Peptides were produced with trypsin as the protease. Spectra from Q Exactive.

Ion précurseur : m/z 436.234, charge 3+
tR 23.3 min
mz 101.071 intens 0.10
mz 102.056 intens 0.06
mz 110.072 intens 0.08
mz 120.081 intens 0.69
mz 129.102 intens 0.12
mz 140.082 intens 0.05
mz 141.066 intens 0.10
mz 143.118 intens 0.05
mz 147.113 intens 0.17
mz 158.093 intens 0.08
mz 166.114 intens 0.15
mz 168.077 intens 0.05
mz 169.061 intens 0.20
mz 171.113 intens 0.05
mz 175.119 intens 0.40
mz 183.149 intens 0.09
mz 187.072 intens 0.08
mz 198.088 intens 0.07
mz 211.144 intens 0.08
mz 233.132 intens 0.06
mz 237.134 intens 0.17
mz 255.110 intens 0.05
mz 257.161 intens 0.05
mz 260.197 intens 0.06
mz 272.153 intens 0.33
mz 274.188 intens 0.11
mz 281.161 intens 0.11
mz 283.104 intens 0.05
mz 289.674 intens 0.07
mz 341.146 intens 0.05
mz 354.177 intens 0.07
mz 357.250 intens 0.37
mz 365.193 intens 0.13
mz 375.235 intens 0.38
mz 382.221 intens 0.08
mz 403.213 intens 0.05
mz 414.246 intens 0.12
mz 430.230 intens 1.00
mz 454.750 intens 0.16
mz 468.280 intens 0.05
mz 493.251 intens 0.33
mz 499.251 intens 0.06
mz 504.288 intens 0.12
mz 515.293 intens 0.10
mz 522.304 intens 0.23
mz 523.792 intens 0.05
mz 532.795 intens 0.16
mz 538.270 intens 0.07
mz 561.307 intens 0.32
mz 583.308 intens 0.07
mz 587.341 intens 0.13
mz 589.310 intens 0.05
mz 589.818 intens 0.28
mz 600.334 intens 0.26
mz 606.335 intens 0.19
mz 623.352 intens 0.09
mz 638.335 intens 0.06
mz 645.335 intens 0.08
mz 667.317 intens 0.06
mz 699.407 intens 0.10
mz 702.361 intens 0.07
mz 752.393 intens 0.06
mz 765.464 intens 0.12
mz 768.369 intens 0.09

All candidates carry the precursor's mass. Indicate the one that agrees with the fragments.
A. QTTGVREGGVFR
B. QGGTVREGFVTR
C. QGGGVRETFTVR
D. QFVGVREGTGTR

Option C: QGGGVRETFTVR.

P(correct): 99%
Ion assignments: y1 175.119, y2 274.188, y3 375.235, y4 522.304, y5 623.352, y6 752.393, y7^2+ 454.750, y8^2+ 504.288, y9^2+ 532.795, y10^2+ 561.307, y11^2+ 589.818, y2-NH3 257.161, y9-H2O^2+ 523.792, b2-H2O 168.077, b2-NH3 169.061, b4-NH3 283.104, b6-NH3 538.270, b7-NH3 667.317, b8-NH3 768.369, a1 101.071, a2 158.093, precursor-H2O^3+ 430.230, imm E 102.056, imm F 120.081
Probably co-isolated: VHQQLVNEPLK (3+, m/z 435.58): y1 147.113, b2 237.134, y2 260.197, y3 357.250, b3 365.193, b4 493.251, y5 600.334, b5 606.335, y6 699.407